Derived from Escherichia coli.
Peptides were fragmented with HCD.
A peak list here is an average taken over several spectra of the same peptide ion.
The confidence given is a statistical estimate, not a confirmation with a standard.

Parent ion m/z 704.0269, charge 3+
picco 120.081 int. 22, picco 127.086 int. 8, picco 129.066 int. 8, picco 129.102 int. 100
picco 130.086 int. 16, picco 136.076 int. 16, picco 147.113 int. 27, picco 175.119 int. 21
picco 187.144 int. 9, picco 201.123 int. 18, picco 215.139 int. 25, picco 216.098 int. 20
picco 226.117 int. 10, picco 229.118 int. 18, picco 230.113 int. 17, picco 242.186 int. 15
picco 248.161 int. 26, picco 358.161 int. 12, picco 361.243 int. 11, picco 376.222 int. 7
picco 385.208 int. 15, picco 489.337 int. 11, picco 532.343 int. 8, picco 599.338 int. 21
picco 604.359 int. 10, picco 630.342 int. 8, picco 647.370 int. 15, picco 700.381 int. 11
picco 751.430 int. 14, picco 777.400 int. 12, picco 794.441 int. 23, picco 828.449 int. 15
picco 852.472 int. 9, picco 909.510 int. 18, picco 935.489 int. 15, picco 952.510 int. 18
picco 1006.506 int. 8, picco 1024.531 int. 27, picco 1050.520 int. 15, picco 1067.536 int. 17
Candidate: LKDLETQS[Carbamyl]QDGTFDKLTK
Conf.: confident, 99%
Also possible: none in contention
Calculated mass: 2109.0590 Da
Explained intensity: 54%
Bonds covered: 13 of 17
Annotated peaks: immonium F 120.081, y1-H2O 129.102, y1-NH3 130.086, y1 147.113, b2 242.186, y2 248.161, internal DLE 358.161, y3 361.243, y6^2+ 376.222, y4 489.337, b5 599.338, y5 604.359, b6 700.381, y6 751.430, b7 828.449, y7 852.472, y8 909.510, y9-H2O 1006.506, y9 1024.531